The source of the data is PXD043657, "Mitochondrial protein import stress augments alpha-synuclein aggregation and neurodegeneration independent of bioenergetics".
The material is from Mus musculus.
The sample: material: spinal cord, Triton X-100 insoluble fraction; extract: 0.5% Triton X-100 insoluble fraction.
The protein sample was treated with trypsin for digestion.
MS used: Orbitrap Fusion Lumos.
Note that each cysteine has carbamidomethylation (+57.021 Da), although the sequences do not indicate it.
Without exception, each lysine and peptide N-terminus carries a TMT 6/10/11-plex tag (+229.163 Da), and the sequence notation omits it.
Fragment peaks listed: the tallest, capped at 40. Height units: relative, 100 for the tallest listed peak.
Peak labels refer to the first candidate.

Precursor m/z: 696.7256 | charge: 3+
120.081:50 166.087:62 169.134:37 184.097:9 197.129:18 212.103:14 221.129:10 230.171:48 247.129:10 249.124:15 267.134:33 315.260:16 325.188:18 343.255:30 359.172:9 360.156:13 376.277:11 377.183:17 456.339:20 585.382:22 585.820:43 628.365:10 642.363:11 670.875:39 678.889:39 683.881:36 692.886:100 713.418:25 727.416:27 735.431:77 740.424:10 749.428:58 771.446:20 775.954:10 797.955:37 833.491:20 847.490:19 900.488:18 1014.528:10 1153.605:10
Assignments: 692.886 b10^2+, 166.087 y1, 749.428 b11^2+, 120.081 immonium F, 230.171 cleaved tag, 585.820 b8^2+, 169.134 internal PV-28, 797.955 b12^2+, 683.881 b10-18^2+, 267.134 y2, 343.255 b1, 585.382 b3, 456.339 b2, 771.446 b5, 847.490 b13^2+, 900.488 b6, 197.129 internal PV, 325.188 internal PVQ, 377.183 y3-18, 315.260 a1, 249.124 y2-18, 642.363 b9^2+, 1153.605 b8-17, 1014.528 b7, 740.424 b11-18^2+
Putative peptide: LLEGEENRITIPVQTF 99%
PTMs: only the fixed ones
Calculated monoisotopic mass: 2087.1466 Da
Precursor error: +4.0 ppm
Bond coverage: 14 of 15
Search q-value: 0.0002
Protein: Glial fibrillary acidic protein (Gfap, P03995)
Position in protein: 366-381
Neutral mass: 2087.155 Da
Cleavage: one end was not made by the enzyme